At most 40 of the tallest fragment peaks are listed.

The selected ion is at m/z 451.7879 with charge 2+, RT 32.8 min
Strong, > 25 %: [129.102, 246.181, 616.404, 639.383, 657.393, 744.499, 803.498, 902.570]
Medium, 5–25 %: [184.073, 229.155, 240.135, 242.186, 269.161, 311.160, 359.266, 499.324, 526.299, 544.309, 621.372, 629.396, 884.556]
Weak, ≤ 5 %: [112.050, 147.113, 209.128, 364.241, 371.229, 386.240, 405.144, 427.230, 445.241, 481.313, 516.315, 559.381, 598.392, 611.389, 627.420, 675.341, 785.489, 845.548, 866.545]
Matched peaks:
246.18  y2
359.27  y3
559.38  y5
616.40  y6
744.50  y7
845.55  y8
445.24  b5
544.31  b6
657.39  b7
785.49  b8
229.16  y2-NH3
598.39  y6-H2O
364.24  y7-NH3²⁺
269.16  b3-H2O
427.23  b5-H2O
526.30  b6-H2O
639.38  b7-H2O
516.32  a6
629.40  a7
902.57  prec
242.19  IK internal
371.23  GTVI internal
386.24  KGTV internal
Best match: GTKGTVIKV
Estimated confidence: 99%
Elemental formula: C40H75N11O12
Theoretical neutral mass: 901.5597 Da
Bond coverage: 8 of 8
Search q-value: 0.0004
Species: Homo sapiens
Observed mass: 901.561 Da

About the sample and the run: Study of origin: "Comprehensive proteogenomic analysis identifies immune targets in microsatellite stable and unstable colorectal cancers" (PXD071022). This sample is of Homo sapiens origin. Conditions of this sample: material: primary tumor tissue (colon); clinical group: colorectal adenocarcinoma; extract: HLA class I peptides (W6/32 immunoprecipitation). The peptides under study were measured in the absence of a protease digestion step. The mass spectrometer used for acquisition was Orbitrap Ascend.